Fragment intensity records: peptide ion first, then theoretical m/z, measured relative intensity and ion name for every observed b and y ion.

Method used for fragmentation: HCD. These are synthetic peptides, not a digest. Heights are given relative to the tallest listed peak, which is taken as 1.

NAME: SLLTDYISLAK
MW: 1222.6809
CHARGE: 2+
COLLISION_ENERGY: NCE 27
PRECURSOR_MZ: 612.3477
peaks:
147.11  0.09 [y1]
201.12  0.79 [b2]
218.15  0.15 [y2]
314.21  0.20 [b3]
331.23  0.07 [y3]
415.26  0.07 [b4]
418.27  0.14 [y4]
455.75  0.01 [y8 2+]
512.29  0.17 [y9 2+]
530.28  0.01 [b5]
531.35  0.09 [y5]
568.83  0.01 [y10 2+]
693.35  0.05 [b6]
694.41  0.16 [y6]
806.43  0.02 [b7]
809.44  0.39 [y7]
893.46  0.03 [b8]
910.49  1.00 [y8]
1006.55  0.06 [b9]
1023.57  0.80 [y9]
1136.66  0.01 [y10]
//

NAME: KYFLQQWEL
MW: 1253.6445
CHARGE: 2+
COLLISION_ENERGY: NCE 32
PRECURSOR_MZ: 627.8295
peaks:
132.10  0.81 [y1]
261.14  0.12 [y2]
292.17  0.14 [b2]
340.69  0.09 [b5 2+]
404.72  0.08 [b6 2+]
439.23  0.43 [b3]
447.22  0.10 [y3]
552.32  0.46 [b4]
562.28  0.06 [b8 2+]
575.28  0.06 [y4]
680.38  0.49 [b5]
808.44  1.00 [b6]
994.51  0.75 [b7]
1123.56  0.27 [b8]
//

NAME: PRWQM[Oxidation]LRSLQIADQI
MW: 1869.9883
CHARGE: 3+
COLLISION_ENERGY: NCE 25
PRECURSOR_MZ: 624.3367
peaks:
132.10  0.23 [y1]
260.16  0.07 [y2]
375.19  0.05 [y3]
446.22  0.03 [y4]
592.82  0.13 [b9 2+]
656.85  0.63 [b10 2+]
713.39  0.71 [b11 2+]
748.91  1.00 [b12 2+]
806.42  0.81 [b13 2+]
870.45  0.82 [b14 2+]
//

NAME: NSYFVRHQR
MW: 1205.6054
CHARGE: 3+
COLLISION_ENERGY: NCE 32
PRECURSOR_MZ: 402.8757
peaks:
175.12  0.16 [y1]
202.08  0.03 [b2]
220.62  0.01 [y3 2+]
298.67  0.10 [y4 2+]
303.18  0.06 [y2]
348.21  0.33 [y5 2+]
421.74  1.00 [y6 2+]
440.24  0.13 [y3]
503.27  0.36 [y7 2+]
546.79  0.30 [y8 2+]
//